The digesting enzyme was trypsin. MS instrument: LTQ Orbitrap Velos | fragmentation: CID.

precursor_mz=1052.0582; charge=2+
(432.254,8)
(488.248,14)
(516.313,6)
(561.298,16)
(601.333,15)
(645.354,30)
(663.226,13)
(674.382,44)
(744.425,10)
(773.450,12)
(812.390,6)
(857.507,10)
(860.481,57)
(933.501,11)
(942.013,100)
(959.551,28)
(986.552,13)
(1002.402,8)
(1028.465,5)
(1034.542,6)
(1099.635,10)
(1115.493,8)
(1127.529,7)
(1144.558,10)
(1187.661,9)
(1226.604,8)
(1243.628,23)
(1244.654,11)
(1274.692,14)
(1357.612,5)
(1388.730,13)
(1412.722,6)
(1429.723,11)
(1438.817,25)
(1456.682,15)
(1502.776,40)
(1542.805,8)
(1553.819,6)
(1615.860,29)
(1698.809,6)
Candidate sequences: {"GYPAVINNSEVVSVIESVAR": "99%"}
Monoisotopic mass: 2102.1008 Da
Precursor error: +0.5 ppm
Share of listed intensity explained: 72%
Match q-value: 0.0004
Measured neutral mass: 2102.102 Da
Order taken from the database: G1-Y2, P3-V5, E10-V11, S17-R20
Assignments: 432.25 y4; 488.25 b5; 561.30 y5; 601.33 b6; 674.38 y6; 773.45 y7; 812.39 b8-17; 860.48 y8; 933.50 y18-17(2+); 942.01 y18(2+); 959.55 y9; 1028.47 b10-17; 1127.53 b11-17; 1144.56 b11; 1187.66 y11; 1226.60 b12-17; 1243.63 b12; 1274.69 y12; 1388.73 y13; 1429.72 b14; 1502.78 y14; 1542.81 b15; 1615.86 y15